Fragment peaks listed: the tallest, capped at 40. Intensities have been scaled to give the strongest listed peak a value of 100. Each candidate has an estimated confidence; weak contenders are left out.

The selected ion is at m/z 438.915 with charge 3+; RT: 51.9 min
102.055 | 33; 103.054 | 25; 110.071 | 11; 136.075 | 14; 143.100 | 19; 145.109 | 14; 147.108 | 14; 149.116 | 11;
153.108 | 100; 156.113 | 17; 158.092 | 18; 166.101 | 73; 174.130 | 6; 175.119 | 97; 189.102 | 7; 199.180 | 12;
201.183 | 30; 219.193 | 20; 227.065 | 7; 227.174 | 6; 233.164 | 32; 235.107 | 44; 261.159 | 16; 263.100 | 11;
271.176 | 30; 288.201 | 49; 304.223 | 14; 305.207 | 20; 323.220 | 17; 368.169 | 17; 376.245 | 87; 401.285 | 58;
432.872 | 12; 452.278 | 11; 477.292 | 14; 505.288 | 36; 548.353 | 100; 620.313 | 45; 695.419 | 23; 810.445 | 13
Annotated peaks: 175.12 y1 +R | 288.20 y2 +L | 401.29 y3 +I | 548.35 y4 +F | 695.42 y5 +F | 810.45 y6 +N[Deamidated] | 376.25 b1 +[iTRAQ8plex]-A | 505.29 b2 +E | 620.31 b3 +N[Deamidated] | 158.09 y1-NH3 | 271.18 y2-NH3 | 477.29 a2 | 199.18 int IL-CO | 227.17 int IL | 233.16 int FI-CO | 235.11 int N[Deamidated]F-CO | 261.16 int FI | 263.10 int N[Deamidated]F | 102.06 immonium E
Call: [iTRAQ8plex]-AEN[Deamidated]FFILR
How sure: confident
Modified residues: an iTRAQ 8-plex tag on the N-terminus and deamidation on N3 | Molecular formula: C55[13C]7H95N14[15N]O16 | Share of listed intensity explained: 61% | Bond coverage: 7 of 7 | Measured neutral mass: 1313.723 Da | Order not shown by the fragments: none

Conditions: The proteins were cleaved with trypsin. The mass spectrometer was Q Exactive.